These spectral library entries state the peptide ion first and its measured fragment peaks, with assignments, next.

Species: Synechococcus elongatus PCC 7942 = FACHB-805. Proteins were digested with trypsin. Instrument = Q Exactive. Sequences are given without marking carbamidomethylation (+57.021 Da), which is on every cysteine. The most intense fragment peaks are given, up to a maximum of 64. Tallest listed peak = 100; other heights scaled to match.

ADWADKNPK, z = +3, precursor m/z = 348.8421
110.072, 7%
114.055, 6%
115.087, 10%
117.058, 4%
129.102, 74% y1-H2O
130.065, 50%
130.086, 11% y1-NH3
132.081, 60%
136.076, 7%
141.066, 63%
143.045, 44%
147.113, 20% y1
149.023, 7%
158.060, 28%
158.084, 8%
158.096, 6%
159.077, 30% a2
159.092, 100% W immonium
159.113, 4%
169.076, 7%
170.060, 21%
175.119, 7%
187.071, 14% b2
187.086, 22%
198.124, 4%
201.102, 6%
208.108, 9%
209.092, 5%
213.102, 5%
226.118, 13%
226.155, 19% y2-H2O
229.097, 5%
230.129, 5%
241.097, 5%
243.145, 6%
244.129, 12%
244.165, 67% y2
256.107, 8%
257.091, 4%
274.118, 77%
284.103, 15%
297.155, 6%
302.113, 18%
313.187, 5%
314.182, 6%
315.166, 7% internal ADK
336.687, 5% y6²⁺
340.160, 4%
341.145, 5%
341.181, 15% y3-NH3
358.173, 7% internal DKN
358.208, 21% y3
407.217, 10%
411.198, 6%
412.183, 5%
421.214, 4% y7-NH3²⁺
429.209, 30% internal ADKN
429.727, 7% y7²⁺
434.239, 4%
486.303, 19% y4
487.238, 5% y8²⁺
601.330, 18% y5
672.367, 44% y6
684.366, 7%
Conf.: 99%

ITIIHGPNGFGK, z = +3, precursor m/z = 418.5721
101.071, 11%
110.072, 62% H immonium
120.081, 29% F immonium
129.102, 29% y1-H2O
130.086, 14% y1-NH3
136.076, 36%
142.123, 16%
143.118, 5%
147.113, 17% y1
149.023, 6%
157.133, 6%
166.061, 8%
169.133, 11%
175.119, 12%
183.149, 44%
186.124, 5% y2-H2O
187.107, 8% y2-NH3
187.144, 100% a2
193.097, 31%
195.088, 9% internal HG
197.128, 15% b2-H2O
199.180, 6%
201.123, 6%
203.139, 4%
204.134, 15% y2
211.144, 13%
215.102, 5%
215.139, 31% b2
223.155, 8% internal IH-CO
229.118, 4%
234.124, 6%
244.165, 11%
251.150, 18% internal IH
263.173, 5%
271.176, 4%
308.196, 4%
322.187, 4%
338.182, 4%
351.202, 5% y3
364.233, 4% internal IIH
368.241, 4%
379.233, 7%
387.271, 6%
397.245, 8%
407.204, 29% y8²⁺
408.224, 4% y4
428.192, 5%
428.286, 9%
456.187, 5%
463.204, 4%
463.745, 5% y9²⁺
500.354, 5%
507.330, 6%
523.262, 5%
525.339, 61%
615.381, 15%
619.319, 11% y6
621.334, 7%
623.320, 4%
638.423, 5%
676.341, 34% y7
736.361, 8%
813.398, 17% y8
926.479, 4% y9
Conf.: 99%

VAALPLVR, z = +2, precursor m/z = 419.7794
101.071, 4%
102.055, 5%
103.054, 3%
110.072, 17%
111.988, 1%
112.087, 3% R-NH3 immonium
115.087, 3%
116.071, 3%
120.081, 100%
129.102, 3%
130.050, 3%
132.081, 1%
136.076, 7%
143.118, 32% a2
147.076, 4%
147.113, 1%
149.023, 13%
156.077, 3%
157.133, 6%
158.092, 6% y1-NH3
159.091, 5%
169.133, 3%
170.060, 1%
171.113, 52% b2
173.092, 3%
175.119, 31% y1
183.113, 2%
183.149, 8% internal LP-CO
185.164, 2%
186.091, 4%
190.097, 2%
197.128, 7%
211.144, 14% internal LP
215.139, 3%
218.113, 2%
235.118, 2%
242.150, 27% b3
242.666, 6% y4²⁺
249.123, 16%
257.160, 5% y2-NH3
259.092, 3%
274.186, 3% y2
277.118, 3%
282.181, 3% internal ALP
301.186, 6%
305.160, 6%
310.211, 4% internal PLV
322.186, 4%
327.238, 3%
370.245, 2% y7²⁺
387.270, 1% y3
435.271, 5%
467.297, 11% y4-NH3
484.324, 52% y4
546.302, 3%
563.330, 8%
564.312, 13%
597.409, 8% y5
668.445, 30% y6
692.370, 3%
693.354, 12%
739.481, 19% y7
Conf.: 99%

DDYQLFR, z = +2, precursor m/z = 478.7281
101.071, 6% Q immonium
112.087, 3% R-NH3 immonium
115.050, 3%
115.087, 3%
116.071, 3%
119.049, 5%
120.081, 17% F immonium
128.107, 2%
129.102, 7%
132.081, 3%
136.076, 100% Y immonium
143.045, 3%
147.044, 3%
147.113, 2%
155.082, 2%
158.092, 7% y1-NH3
159.076, 4%
159.091, 3%
166.050, 6%
173.128, 3%
175.119, 32% y1
181.097, 9%
183.076, 11%
185.056, 28%
185.165, 2%
187.086, 2%
190.097, 4%
196.145, 2%
197.128, 4%
200.103, 17%
201.123, 3%
203.066, 13% a2
214.155, 4% internal QL-CO
215.114, 2%
231.061, 8% b2
232.140, 3%
233.165, 5% internal LF-CO
242.150, 2% internal QL
246.123, 3%
251.102, 7%
261.160, 3% internal LF
267.135, 3%
275.103, 2%
292.129, 9% internal YQ
300.155, 6%
305.160, 10% y2-NH3
322.187, 16% y2
330.108, 3%
345.224, 4%
348.119, 4%
399.260, 3%
418.244, 3% y3-NH3
435.271, 30% y3
458.308, 3%
529.345, 12%
545.319, 4% y4-H2O
546.302, 16% y4-NH3
563.330, 26% y4
644.372, 11%
681.362, 2%
726.393, 16% y5
757.456, 15%
851.410, 2%
868.486, 4%
Conf.: 99%